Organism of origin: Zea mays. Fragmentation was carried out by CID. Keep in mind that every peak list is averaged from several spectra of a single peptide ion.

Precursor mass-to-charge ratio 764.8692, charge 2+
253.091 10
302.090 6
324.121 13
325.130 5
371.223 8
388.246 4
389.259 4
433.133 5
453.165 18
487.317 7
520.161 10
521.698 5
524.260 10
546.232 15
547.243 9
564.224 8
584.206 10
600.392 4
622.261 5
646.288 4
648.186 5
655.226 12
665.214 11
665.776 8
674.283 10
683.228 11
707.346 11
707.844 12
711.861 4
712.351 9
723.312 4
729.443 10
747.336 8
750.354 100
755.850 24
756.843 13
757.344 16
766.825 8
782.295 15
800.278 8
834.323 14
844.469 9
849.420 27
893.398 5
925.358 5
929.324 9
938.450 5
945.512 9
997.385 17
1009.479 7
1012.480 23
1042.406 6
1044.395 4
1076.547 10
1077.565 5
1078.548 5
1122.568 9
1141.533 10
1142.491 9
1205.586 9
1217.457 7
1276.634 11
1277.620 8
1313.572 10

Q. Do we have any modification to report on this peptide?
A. Modifications to report: none.

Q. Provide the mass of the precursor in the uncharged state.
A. The calculation (m/z − 1.00728) × 2 returns 1527.724 Da.

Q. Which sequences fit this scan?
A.
1. DHAEMTDEIVQLK (almost certain, 99%)

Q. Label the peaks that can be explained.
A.
253.091  b2
324.121  b3
325.130  b3 13C
371.223  y3-NH3
388.246  y3
453.165  b4
487.317  y4
521.698  b9++
584.206  b5
600.392  y5
707.346  y12++
707.844  y12++ 13C
729.443  y6
755.850  precursor-H2O++
800.278  b7
844.469  y7
929.324  b8
945.512  y8
1042.406  b9
1076.547  y9
1077.565  y9 13C
1205.586  y10
1276.634  y11
1277.620  y11 13C

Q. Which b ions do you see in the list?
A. b2, b3, b4, b5, b7, b8 and b9.

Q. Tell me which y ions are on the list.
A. y3, y4, y5, y6, y7, y8, y9, y10, y11 and y12.